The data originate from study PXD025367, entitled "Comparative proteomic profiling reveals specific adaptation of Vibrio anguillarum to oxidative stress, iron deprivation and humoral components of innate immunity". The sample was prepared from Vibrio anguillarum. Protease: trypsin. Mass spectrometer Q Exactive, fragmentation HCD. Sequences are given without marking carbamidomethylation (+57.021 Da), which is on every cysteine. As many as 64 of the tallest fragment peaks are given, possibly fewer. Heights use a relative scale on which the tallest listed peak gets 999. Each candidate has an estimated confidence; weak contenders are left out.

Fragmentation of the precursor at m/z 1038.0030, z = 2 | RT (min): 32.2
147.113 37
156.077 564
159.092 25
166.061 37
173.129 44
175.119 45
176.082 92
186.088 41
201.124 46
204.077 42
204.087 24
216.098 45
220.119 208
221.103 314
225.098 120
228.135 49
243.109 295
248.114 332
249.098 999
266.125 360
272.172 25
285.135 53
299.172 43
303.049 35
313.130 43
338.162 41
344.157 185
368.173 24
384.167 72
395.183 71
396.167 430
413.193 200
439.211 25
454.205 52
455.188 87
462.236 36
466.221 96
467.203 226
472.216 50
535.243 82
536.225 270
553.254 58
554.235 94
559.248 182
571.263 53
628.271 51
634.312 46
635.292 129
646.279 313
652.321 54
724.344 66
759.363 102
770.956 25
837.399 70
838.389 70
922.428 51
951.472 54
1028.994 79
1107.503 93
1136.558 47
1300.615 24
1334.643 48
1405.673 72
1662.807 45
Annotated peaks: 249.098 -> b2-NH3+, 156.077 -> y1+, 396.167 -> b3-NH3+, 266.125 -> b2+, 248.114 -> b2-H2O+, 646.279 -> y6+, 243.109 -> y2+, 467.203 -> b4-NH3+, 413.193 -> b3+, 344.157 -> y3+, 559.248 -> y5+, 225.098 -> y2-H2O+, 759.363 -> y7+, 466.221 -> b4-H2O+, 554.235 -> b5-NH3+, 1107.503 -> y10+, 455.188 -> y4-NH3+, 1028.994 -> precursor-H2O++, 1405.673 -> y13+, 395.183 -> b3-H2O+, 838.389 -> b8-NH3+, 837.399 -> b8-H2O+, 724.344 -> b7-NH3+, 553.254 -> b5-H2O+, 652.321 -> b6-H2O+, 951.472 -> b9-NH3+, 285.135 -> int. HF, 571.263 -> b5+, 454.205 -> y4-H2O+, 922.428 -> y8+, 628.271 -> y6-H2O+, 472.216 -> y4+, 228.135 -> int. NL, 1334.643 -> y12+, 1136.558 -> b11-NH3+, 201.124 -> int. IS, 216.098 -> int. SQ, 1662.807 -> y16+, 173.129 -> int. IS-CO, 299.172 -> int. ANL, 186.088 -> int. AN, 462.236 -> int. LANY
Likeliest peptide: QHFASVANLANYISSQTSH [confident, 99%]
Mods: none
Error: +2.2 ppm
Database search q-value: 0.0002
Measured neutral mass: 2073.991 Da